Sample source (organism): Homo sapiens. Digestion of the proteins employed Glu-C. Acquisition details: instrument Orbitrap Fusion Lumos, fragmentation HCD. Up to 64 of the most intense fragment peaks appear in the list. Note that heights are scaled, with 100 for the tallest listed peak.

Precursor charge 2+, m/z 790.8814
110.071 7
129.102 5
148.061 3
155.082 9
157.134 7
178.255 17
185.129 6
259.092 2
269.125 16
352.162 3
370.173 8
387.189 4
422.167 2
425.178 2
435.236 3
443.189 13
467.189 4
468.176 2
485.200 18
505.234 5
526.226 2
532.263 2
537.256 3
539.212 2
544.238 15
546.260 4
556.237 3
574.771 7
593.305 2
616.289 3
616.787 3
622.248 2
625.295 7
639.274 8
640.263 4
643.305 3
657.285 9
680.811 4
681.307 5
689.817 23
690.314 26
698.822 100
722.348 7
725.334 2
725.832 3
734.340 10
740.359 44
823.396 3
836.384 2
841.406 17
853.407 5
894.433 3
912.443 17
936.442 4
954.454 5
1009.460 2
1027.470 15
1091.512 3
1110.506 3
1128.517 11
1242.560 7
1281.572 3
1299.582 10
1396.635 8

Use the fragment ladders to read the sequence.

With m/z 790.8814 and charge 2+, the precursor has a neutral mass of 1579.748 Da.

y series (read from the C-terminus; start 19.018, water plus a proton):
y1 148.061: +129.043 = E
y ion 443.189: +295.128 = a gap (residues unknown)
y ion 544.238: +101.049 = T
y ion 643.305: +99.067 = V
y ion 912.443: +269.138 = a gap (residues unknown)
y ion 1027.470: +115.027 = D
y ion 1128.517: +101.047 = T
y ion 1242.560: +114.043 = N
y ion 1299.582: +57.022 = G
y ion 1396.635: +97.053 = P
Delta mass, final y ion to intact peptide (MH+): 184.12 = a gap (could be A + L/I, in either order)

b-ion series, N-terminus onward, starting at 1.007 (a proton):
b2 185.129: +184.122 = a gap (could be A + L/I, in either order)
b ion 740.359: +555.230 = a gap (residues unknown)
b ion 841.406: +101.047 = T

From b 740.359, y 912.443 and the neutral mass: 71.04 = A
From b 841.406, y 643.305 and the neutral mass: 97.05 = P

Sequence with mass gaps: [184.122]PGNTDATPVT[295.128]E.

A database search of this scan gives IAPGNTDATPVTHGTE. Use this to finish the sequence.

184.122 Da is IA, whose residues add up to 184.121.
295.128 Da is HGT, whose residues add up to 295.128.
The whole peptide comes to 1579.748 Da, against 1579.748 measured.

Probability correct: 99%
Identified fragments:
148.061: y1
443.189: y4
544.238: y5
643.305: y6
912.443: y9
1027.470: y10
1128.517: y11
1242.560: y12
1299.582: y13
1396.635: y14
698.822: y14(2+)
734.340: y15(2+)
185.129: b2
740.359: b8
841.406: b9
425.178: y4-H2O
526.226: y5-H2O
625.295: y6-H2O
894.433: y9-H2O
1009.460: y10-H2O
505.234: y10-H2O(2+)
1110.506: y11-H2O
1281.572: y13-H2O
689.817: y14-H2O(2+)
690.314: y14-NH3(2+)
725.334: y15-H2O(2+)
725.832: y15-NH3(2+)
435.236: b5-H2O
722.348: b8-H2O
823.396: b9-H2O
157.134: a2
155.082: internal PG
269.125: internal PGN
370.173: internal PGNT
485.200: internal PGNTD
556.237: internal PGNTDA
593.305: internal PVTHGT
110.071: imm H